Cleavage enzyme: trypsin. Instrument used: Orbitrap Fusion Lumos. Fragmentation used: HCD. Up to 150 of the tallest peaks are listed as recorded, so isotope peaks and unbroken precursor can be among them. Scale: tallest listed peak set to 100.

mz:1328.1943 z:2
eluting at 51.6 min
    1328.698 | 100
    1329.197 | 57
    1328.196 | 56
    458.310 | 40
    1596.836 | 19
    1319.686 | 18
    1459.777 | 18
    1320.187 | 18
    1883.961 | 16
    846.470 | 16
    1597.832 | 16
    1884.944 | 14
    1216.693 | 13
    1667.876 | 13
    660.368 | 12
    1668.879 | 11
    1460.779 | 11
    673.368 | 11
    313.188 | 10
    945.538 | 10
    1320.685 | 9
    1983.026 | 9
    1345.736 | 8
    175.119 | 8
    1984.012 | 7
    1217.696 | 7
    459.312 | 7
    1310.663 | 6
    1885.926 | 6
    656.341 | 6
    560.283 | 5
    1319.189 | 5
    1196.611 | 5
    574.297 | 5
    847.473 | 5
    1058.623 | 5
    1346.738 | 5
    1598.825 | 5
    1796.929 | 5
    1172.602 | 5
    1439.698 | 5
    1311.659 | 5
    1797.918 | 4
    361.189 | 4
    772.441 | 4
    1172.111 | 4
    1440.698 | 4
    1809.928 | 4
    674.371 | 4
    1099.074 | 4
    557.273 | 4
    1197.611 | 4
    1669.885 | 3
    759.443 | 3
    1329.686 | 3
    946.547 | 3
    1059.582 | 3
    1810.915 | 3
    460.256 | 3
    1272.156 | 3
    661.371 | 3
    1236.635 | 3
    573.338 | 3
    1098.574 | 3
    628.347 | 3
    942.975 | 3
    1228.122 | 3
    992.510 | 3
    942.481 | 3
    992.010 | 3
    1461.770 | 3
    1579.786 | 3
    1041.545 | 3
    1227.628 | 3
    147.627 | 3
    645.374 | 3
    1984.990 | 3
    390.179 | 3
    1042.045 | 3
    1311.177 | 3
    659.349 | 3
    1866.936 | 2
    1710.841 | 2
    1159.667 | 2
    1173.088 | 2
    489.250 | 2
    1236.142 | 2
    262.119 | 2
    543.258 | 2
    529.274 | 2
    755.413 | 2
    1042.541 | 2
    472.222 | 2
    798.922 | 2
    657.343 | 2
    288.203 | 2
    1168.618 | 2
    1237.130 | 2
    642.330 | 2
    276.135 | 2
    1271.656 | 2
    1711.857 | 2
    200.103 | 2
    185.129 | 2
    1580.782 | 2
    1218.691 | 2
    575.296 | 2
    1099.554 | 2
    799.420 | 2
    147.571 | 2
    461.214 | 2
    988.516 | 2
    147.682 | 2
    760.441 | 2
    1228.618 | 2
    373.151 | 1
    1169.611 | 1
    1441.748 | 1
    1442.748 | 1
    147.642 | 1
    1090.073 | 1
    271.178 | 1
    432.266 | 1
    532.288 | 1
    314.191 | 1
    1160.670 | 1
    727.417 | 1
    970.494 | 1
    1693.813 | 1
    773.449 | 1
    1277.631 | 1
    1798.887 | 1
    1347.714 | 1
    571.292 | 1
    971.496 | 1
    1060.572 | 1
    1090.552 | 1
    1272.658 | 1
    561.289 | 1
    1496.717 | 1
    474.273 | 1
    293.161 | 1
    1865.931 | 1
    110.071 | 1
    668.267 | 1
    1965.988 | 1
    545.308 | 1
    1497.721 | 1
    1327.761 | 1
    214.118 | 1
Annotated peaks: 175.119 (y1); 288.203 (y2); 458.310 (y4); 573.338 (y5); 660.368 (y6); 759.443 (y7); 846.470 (y8); 945.538 (y9); 1058.623 (y10); 1159.667 (y11); 1216.693 (y12); 1345.736 (y13); 1459.777 (y14); 1596.836 (y15); 798.922 (y15^2); 1667.876 (y16); 1796.929 (y17); 1883.961 (y18); 942.481 (y18^2); 1983.026 (y19); 992.010 (y19^2); 1041.545 (y20^2); 1098.574 (y21^2); 1172.111 (y22^2); 1236.142 (y23^2); 1271.656 (y24^2); 185.129 (b2); 313.188 (b3); 460.256 (b4); 574.297 (b5); 673.368 (b6); 772.441 (b7); 988.516 (b9); 1196.611 (b11); 1310.663 (b12); 1439.698 (b13); 1496.717 (b14); 1710.841 (b16); 1809.928 (b17); 1099.554 (b21^2); 271.178 (y2-NH3); 1441.748 (y14-H2O); 1865.931 (y18-H2O); 1866.936 (y18-NH3); 1965.988 (y19-NH3); 1227.628 (y23-NH3^2); 557.273 (b5-NH3); 656.341 (b6-NH3); 755.413 (b7-NH3); 970.494 (b9-H2O); 1693.813 (b16-NH3); 1090.552 (b21-H2O^2); 645.374 (a6); 1168.618 (a11); 1319.189 (parent-H2O^2); 1319.686 (parent-NH3^2); 1328.196 (parent^2); 200.103 (internal-AQ); 214.118 (internal-NV); 262.119 (internal-FN); 276.135 (internal-QF); 361.189 (internal-FNV); 390.179 (internal-QFN); 461.214 (internal-AQFN); 489.250 (internal-QFNV); 110.071 (Imm-H); 314.191 (b3 M+1); 459.312 (y4 M+1); 575.296 (b5 M+1); 657.343 (b6-NH3 M+1); 661.371 (y6 M+1); 674.371 (b6 M+1); 760.441 (y7 M+1); 773.449 (b7 M+1); 799.420 (y15^2 M+1); 847.473 (y8 M+1); 942.975 (y18^2 M+1); 946.547 (y9 M+1); 971.496 (b9-H2O M+1); 992.510 (y19^2 M+1); 1042.045 (y20^2 M+1); 1042.541 (y20^2 M+2); 1099.074 (y21^2 M+1); 1160.670 (y11 M+1); 1172.602 (y22^2 M+1); 1197.611 (b11 M+1); 1217.696 (y12 M+1); 1218.691 (y12 M+2); 1228.122 (y23-NH3^2 M+1); 1228.618 (y23-NH3^2 M+2); 1236.635 (y23^2 M+1); 1237.130 (y23^2 M+2); 1272.156 (y24^2 M+1); 1272.658 (y24^2 M+2); 1311.659 (b12 M+1); 1320.187 (parent-NH3^2 M+1); 1320.685 (parent-NH3^2 M+2); 1328.698 (parent^2 M+1); 1329.197 (parent^2 M+2); 1346.738 (y13 M+1); 1440.698 (b13 M+1); 1442.748 (y14-H2O M+1); 1460.779 (y14 M+1); 1497.721 (b14 M+1); 1597.832 (y15 M+1); 1598.825 (y15 M+2); 1668.879 (y16 M+1); 1669.885 (y16 M+2); 1711.857 (b16 M+1); 1797.918 (y17 M+1)
Peptide call: IAQFNVVSEAHNEGTIVSVSDGIIR - 99%
Modifications: none
Elemental formula: C115H187N33O39
Calculated monoisotopic mass: 2654.3664 Da
Matched intensity: 88%
Cleavages seen: 23 of 24
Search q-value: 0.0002
Precursor neutral mass: 2654.374 Da
Residues the ladder does not order: G22-I23